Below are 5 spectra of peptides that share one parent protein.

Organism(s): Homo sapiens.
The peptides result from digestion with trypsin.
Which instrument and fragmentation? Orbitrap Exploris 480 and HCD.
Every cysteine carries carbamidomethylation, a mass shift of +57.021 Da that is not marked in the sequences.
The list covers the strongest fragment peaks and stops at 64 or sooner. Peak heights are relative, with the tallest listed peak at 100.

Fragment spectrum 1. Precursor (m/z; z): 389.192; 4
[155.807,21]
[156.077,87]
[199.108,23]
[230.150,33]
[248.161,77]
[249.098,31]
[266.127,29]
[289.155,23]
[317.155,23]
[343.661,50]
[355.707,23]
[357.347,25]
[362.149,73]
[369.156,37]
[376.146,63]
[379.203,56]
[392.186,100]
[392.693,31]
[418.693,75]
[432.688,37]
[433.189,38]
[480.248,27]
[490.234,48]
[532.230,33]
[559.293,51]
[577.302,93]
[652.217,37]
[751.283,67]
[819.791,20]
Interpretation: VDDHM(ox)HLIPTMTK
Chance of being right: 95%
Alternatives: none in contention
Assignments: 248.161 y2, 379.203 y3, 480.248 y4, 577.302 y5, 289.155 y5++, 751.283 b6, 376.146 b6++, 432.688 b7++, 230.150 y2-H2O, 559.293 y5-H2O, 433.189 b7++ isotope

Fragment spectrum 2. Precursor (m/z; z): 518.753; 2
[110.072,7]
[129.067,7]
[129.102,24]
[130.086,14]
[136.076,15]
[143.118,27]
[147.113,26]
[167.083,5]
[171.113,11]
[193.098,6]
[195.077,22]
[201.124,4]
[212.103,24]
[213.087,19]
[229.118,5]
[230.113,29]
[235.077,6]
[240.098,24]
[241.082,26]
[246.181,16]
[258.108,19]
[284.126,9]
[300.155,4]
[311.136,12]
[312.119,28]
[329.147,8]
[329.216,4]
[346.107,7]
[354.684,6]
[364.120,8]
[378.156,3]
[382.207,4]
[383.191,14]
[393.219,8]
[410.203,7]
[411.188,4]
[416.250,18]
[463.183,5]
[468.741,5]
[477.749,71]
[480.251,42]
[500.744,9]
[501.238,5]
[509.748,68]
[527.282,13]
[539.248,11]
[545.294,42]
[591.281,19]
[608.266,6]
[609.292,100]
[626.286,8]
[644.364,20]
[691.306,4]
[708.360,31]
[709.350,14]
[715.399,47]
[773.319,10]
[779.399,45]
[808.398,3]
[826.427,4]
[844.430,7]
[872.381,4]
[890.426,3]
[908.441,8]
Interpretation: QEAVESM(ox)VK
Chance of being right: 99%
Alternatives: none in contention
Assignments: 147.113 y1, 246.181 y2, 393.219 y3, 480.251 y4, 609.292 y5, 708.360 y6, 354.684 y6++, 779.399 y7, 908.441 y8, 258.108 b2, 329.147 b3, 129.102 y1-H2O, 130.086 y1-NH3, 416.250 y4-CH4SO, 545.294 y5-CH4SO, 591.281 y5-H2O, 644.364 y6-CH4SO, 715.399 y7-CH4SO, 890.426 y8-H2O, 240.098 b2-H2O, 241.082 b2-NH3, 311.136 b3-H2O, 312.119 b3-NH3, 410.203 b4-H2O, 411.188 b4-NH3, 539.248 b5-H2O, 773.319 b7-H2O, 872.381 b8-H2O, 230.113 a2, 509.748 precursor-H2O++, 143.118 internal AV-CO, 171.113 internal AV, 201.124 internal VE-CO, 229.118 internal VE, 235.077 internal SM(ox), 300.155 internal EAV, 346.107 internal ESM(ox)-H2O, 364.120 internal ESM(ox), 463.183 internal VESM(ox)

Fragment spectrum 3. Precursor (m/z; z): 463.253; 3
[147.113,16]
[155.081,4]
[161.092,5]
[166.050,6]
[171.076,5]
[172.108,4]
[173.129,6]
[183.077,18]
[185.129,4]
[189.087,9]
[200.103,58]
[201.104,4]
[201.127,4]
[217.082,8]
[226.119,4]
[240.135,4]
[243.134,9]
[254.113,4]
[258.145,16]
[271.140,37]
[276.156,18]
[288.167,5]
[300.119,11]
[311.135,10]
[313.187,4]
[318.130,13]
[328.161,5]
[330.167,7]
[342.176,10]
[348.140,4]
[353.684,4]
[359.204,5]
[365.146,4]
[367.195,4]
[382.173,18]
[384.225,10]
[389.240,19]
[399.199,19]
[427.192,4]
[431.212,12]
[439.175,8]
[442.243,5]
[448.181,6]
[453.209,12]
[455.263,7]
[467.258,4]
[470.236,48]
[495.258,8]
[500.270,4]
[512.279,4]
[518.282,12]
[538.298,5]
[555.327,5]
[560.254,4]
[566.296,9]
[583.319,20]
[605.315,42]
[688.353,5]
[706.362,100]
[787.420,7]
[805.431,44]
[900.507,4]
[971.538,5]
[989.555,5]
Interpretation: AQAQALVTSELEK
Chance of being right: 99%
Alternatives: none in contention
Assignments: 147.113 y1, 276.156 y2, 389.240 y3, 518.282 y4, 605.315 y5, 706.362 y6, 353.684 y6++, 805.431 y7, 989.555 y9, 200.103 b2, 271.140 b3, 399.199 b4, 470.236 b5, 583.319 b6, 258.145 y2-H2O, 500.270 y4-H2O, 688.353 y6-H2O, 787.420 y7-H2O, 900.507 y8-H2O, 971.538 y9-H2O, 183.077 b2-NH3, 254.113 b3-NH3, 382.173 b4-NH3, 453.209 b5-NH3, 566.296 b6-NH3, 172.108 a2, 442.243 a5, 555.327 a6, 161.092 internal TS-CO, 171.076 internal TS-H2O, 185.129 internal AL, 189.087 internal TS, 217.082 internal SE, 243.134 internal EL, 300.119 internal TSE-H2O, 313.187 internal QAL, 318.130 internal TSE, 328.161 internal QAQ, 330.167 internal SEL, 384.225 internal AQAL, 431.212 internal TSEL

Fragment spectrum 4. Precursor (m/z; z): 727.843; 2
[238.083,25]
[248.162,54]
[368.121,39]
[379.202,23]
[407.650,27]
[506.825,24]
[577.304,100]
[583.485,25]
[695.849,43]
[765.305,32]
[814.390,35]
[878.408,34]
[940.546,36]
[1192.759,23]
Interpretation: DDHM(ox)HLIPTMTK
Chance of being right: 99%
Alternatives: none in contention
Assignments: 248.162 y2, 379.202 y3, 577.304 y5, 940.546 y8, 368.121 b3, 765.305 b6, 814.390 b7-CH4SO, 695.849 precursor-CH4SO++

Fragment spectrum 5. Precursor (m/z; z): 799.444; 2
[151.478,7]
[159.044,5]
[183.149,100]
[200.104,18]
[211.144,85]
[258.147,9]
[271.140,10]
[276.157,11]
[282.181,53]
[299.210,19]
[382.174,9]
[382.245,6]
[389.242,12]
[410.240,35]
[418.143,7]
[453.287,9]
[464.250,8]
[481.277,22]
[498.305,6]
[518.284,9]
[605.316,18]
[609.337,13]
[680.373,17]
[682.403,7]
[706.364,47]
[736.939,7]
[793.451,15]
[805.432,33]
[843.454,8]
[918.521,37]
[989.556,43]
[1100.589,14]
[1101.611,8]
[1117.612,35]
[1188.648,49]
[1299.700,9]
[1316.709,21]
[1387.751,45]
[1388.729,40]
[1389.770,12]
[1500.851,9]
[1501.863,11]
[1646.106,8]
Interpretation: PLAQAQALVTSELEK
Chance of being right: 99%
Alternatives: none in contention
Assignments: 276.157 y2, 389.242 y3, 518.284 y4, 605.316 y5, 706.364 y6, 805.432 y7, 918.521 y8, 989.556 y9, 1117.612 y10, 1188.648 y11, 1316.709 y12, 1387.751 y13, 211.144 b2, 282.181 b3, 410.240 b4, 481.277 b5, 609.337 b6, 680.373 b7, 793.451 b8, 258.147 y2-H2O, 1100.589 y10-NH3, 464.250 b5-NH3, 183.149 a2, 382.245 a4, 200.104 internal AQ, 271.140 internal AQA

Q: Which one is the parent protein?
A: Protein FAM136A (FAM136A, Q96C01).

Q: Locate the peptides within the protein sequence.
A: QEAVESMVK (10-18), PLAQAQALVTSELEK (60-74), AQAQALVTSELEK (62-74), VDDHMHLIPTMTK (115-127), DDHMHLIPTMTK (116-127).

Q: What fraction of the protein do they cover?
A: 37/138 residues (27%).